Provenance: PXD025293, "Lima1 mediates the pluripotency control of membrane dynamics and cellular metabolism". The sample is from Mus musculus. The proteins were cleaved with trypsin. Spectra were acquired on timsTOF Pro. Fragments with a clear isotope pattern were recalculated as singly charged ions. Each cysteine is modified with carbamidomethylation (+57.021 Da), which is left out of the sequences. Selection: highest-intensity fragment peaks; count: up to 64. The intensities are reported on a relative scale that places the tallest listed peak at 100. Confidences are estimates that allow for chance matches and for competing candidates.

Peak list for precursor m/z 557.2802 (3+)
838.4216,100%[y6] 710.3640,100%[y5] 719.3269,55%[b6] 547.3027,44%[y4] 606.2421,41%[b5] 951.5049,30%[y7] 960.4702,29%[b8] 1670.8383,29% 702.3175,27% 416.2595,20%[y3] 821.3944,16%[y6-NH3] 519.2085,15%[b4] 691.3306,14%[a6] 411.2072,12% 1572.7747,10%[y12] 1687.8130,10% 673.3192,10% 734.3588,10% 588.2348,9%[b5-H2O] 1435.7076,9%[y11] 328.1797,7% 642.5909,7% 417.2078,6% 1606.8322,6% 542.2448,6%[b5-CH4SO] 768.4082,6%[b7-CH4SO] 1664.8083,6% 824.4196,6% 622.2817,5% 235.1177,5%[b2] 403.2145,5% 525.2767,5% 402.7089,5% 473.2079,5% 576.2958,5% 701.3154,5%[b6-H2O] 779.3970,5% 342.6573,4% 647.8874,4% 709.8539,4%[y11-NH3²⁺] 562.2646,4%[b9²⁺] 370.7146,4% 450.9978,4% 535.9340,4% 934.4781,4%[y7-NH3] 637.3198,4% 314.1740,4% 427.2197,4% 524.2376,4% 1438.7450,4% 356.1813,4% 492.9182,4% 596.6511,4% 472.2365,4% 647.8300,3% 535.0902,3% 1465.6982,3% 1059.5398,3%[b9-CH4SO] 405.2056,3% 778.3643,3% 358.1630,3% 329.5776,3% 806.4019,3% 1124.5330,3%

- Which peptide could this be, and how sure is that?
  PHM[Oxidation]HSIIQYMLQR [99%]

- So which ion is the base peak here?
  Ion y6 is the peak at m/z 838.4216: the last 6 residues (QYMLQR), charge 1+.

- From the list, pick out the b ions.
  b2, b4, b5, b6, b8 and b9.

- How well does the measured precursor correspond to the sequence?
  The m/z calculates to 557.2816, so the error is -2.4 ppm.

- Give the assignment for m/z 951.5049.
  m/z 951.5049 corresponds to y7, i.e. the last 7 residues (IQYMLQR), charge 1+.